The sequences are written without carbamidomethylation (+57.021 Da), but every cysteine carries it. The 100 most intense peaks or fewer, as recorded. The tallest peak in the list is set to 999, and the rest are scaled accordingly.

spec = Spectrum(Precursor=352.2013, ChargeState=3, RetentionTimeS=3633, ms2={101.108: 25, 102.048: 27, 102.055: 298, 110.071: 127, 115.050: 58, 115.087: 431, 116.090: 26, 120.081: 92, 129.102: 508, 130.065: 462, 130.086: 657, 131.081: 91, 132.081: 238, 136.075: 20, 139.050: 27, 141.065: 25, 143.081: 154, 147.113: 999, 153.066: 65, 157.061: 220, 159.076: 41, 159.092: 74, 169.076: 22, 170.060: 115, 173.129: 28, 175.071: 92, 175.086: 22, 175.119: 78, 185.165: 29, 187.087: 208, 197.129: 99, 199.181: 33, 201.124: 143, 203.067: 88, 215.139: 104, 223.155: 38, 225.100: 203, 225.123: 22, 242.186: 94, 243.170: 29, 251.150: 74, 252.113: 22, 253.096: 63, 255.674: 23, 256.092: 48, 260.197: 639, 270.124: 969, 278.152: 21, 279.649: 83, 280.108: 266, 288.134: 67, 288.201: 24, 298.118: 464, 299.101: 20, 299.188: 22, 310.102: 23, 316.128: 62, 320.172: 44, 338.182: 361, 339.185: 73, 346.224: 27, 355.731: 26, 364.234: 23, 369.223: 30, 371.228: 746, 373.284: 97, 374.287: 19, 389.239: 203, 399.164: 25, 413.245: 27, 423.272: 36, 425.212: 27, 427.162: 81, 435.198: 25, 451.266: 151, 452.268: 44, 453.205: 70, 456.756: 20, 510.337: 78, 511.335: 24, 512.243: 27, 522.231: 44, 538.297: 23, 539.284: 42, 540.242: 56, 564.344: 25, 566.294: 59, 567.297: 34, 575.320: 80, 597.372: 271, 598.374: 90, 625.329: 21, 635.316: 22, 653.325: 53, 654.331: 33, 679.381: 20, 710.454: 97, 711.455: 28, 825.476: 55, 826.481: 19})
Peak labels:
  147.113 y1
  260.197 y2
  373.284 y3
  510.337 y4
  255.674 y4(2+)
  597.372 y5
  299.188 y5(2+)
  710.454 y6
  355.731 y6(2+)
  825.476 y7
  413.245 y7(2+)
  456.756 y8(2+)
  143.081 b2
  129.102 y1-H2O
  130.086 y1-NH3
  242.186 y2-H2O
  243.170 y2-NH3
  115.087 a2
  320.172 internal ISH-H2O
  338.182 internal ISH
  364.234 internal HLI
  451.266 internal ISHL
  101.108 Imm-K
  110.071 Imm-H
  116.090 a2 iso1
  339.185 internal ISH iso1
  374.287 y3 iso1
  452.268 internal ISHL iso1
  511.335 y4 iso1
  598.374 y5 iso1
  711.455 y6 iso1
  826.481 y7 iso1
Ranked matches:
- AASDISHLIK (high, 99%)
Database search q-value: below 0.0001 | Protein: Tetratricopeptide SHNi-TPR domain-containing protein (DPMN_192605, A0A9D3Y3S3) | Neutral mass: 1053.582 Da | Order not shown by the fragments: none

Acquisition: Species sampled: Dreissena rostriformis bugensis. Sample details: material: digestive gland. Digest: trypsin. The spectra were recorded on Q Exactive HF-X.